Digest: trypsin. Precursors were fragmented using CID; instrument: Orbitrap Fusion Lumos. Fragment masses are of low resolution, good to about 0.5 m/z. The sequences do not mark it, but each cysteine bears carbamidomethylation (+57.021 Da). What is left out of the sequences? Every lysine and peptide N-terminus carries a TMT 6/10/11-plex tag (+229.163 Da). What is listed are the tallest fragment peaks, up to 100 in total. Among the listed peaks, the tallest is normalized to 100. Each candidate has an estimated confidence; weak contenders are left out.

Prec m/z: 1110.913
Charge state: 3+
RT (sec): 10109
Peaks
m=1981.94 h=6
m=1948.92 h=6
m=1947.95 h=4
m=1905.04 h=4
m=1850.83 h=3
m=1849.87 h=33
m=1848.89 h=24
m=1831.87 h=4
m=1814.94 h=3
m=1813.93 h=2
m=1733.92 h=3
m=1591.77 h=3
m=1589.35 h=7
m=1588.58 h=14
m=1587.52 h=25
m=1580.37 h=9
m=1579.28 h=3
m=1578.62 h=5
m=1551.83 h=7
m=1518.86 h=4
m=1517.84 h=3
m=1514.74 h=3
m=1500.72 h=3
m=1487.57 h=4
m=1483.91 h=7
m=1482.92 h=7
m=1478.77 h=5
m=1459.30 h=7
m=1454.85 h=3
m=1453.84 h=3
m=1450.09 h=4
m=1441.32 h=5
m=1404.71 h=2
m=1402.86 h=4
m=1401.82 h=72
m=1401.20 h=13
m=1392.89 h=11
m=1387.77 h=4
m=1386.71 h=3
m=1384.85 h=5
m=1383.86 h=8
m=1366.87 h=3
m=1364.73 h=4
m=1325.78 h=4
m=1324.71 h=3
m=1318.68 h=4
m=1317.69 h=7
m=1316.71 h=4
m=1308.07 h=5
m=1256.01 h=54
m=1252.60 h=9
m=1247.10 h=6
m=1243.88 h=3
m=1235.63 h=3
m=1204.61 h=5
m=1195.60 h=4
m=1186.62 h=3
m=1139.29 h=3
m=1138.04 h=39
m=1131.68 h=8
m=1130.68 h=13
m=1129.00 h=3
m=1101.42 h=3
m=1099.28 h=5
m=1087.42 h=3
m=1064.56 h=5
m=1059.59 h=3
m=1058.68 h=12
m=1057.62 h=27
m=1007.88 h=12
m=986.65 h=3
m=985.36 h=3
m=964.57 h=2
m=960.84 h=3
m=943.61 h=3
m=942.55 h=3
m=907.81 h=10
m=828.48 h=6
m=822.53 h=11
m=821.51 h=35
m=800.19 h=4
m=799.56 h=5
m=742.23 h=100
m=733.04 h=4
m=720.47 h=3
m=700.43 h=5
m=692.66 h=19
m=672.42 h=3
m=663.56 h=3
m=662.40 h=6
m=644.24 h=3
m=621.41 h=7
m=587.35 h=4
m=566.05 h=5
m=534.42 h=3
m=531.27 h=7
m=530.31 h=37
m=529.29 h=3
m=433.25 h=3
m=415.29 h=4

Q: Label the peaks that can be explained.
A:
433.25 y2
534.42 y3
621.41 y4
720.47 y5
821.51 y6
1130.68 y9
1383.86 y11
692.66 y11(2+)
1482.92 y12
742.23 y12(2+)
799.56 y13(2+)
1813.93 y15
907.81 y15(2+)
1007.88 y17(2+)
1138.04 y19(2+)
1252.60 y21(2+)
1401.20 y24(2+)
530.31 b3
587.35 b4
700.43 b5
828.48 b6
942.55 b7
1057.62 b8
1204.61 b9
1317.69 b10
1404.71 b11
1517.84 b12
1733.92 b14
1848.89 b15
1947.95 b16
1256.01 b21(2+)
1386.71 b11-H2O
1831.87 b15-NH3
531.27 b3+i
822.53 y6+i
1058.68 b8+i
1131.68 y9+i
1318.68 b10+i
1384.85 y11+i
1483.91 y12+i
1814.94 y15+i
1849.87 b15+i
1948.92 b16+i

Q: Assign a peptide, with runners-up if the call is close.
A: GQDGLQNDFLSISEDVPRPPDTVSTGK
Confidence: very strong

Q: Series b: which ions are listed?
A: b3, b4, b5, b6, b7, b8, b9, b10, b11, b12, b14, b15, b16 and b21.

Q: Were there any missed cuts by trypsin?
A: Zero missed sites.

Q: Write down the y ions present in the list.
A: y2, y3, y4, y5, y6, y9, y11, y12, y13, y15, y17, y19, y21 and y24.

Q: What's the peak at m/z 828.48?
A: The peak at m/z 828.48 is the ion b6, which here means the first 6 residues (GQDGLQ), charge 1+.